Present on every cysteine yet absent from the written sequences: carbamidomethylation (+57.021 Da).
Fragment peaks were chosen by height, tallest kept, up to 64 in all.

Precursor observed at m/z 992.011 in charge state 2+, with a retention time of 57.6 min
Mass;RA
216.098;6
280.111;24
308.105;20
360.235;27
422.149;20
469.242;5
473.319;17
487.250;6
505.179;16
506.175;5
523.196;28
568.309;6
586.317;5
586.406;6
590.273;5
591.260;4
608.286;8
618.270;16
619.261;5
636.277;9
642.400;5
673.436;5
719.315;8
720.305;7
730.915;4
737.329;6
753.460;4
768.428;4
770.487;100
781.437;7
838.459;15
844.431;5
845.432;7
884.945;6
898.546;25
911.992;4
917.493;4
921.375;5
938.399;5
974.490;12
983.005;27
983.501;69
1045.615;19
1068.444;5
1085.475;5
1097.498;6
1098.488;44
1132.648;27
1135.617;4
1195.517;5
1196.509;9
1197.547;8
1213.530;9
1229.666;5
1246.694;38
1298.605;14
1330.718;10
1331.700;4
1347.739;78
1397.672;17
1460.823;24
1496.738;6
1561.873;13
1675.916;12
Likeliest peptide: CFNTLTNSFQPSLLGRK [high, 99%]
Intensity explained: 79% | Backbone bonds with an ion: 14 of 16 | Protein: Double-stranded RNA-specific adenosine deaminase (ADAR, P55265) | Position in protein: 851-867 | Organism: Homo sapiens | Measured neutral mass: 1982.007 Da | Stretches of unproven order: G15-K17
Explained peaks: y3 at 360.235, y4 at 473.319, y5 at 586.406, y6 at 673.436, y7 at 770.487, y8 at 898.546, y9 at 1045.615, y10 at 1132.648, y11 at 1246.694, y12 at 1347.739, y13 at 1460.823, y13^2 at 730.915, y14 at 1561.873, y14^2 at 781.437, y15 at 1675.916, y15^2 at 838.459, y16^2 at 911.992, b2 at 308.105, b3 at 422.149, b4 at 523.196, b5 at 636.277, b6 at 737.329, b8 at 938.399, b9 at 1085.475, b10 at 1213.530, y7-NH3 at 753.460, y11-NH3 at 1229.666, y12-NH3 at 1330.718, b4-NH3 at 506.175, b5-H2O at 618.270, b5-NH3 at 619.261, b6-H2O at 719.315, b6-NH3 at 720.305, b8-NH3 at 921.375, b9-NH3 at 1068.444, b10-H2O at 1195.517, b10-NH3 at 1196.509, a2 at 280.111, a5 at 608.286, precursor-H2O^2 at 983.005, precursor-NH3^2 at 983.501, NT internal at 216.098

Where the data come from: The material is from Homo sapiens. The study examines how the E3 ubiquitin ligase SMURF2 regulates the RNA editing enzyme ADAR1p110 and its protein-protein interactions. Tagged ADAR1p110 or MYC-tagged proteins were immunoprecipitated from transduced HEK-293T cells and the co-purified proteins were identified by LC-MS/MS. Sample details: strain: HEK-293T; material: cells. Peptides were generated by digestion with trypsin. Acquisition details: instrument Q Exactive, fragmentation HCD.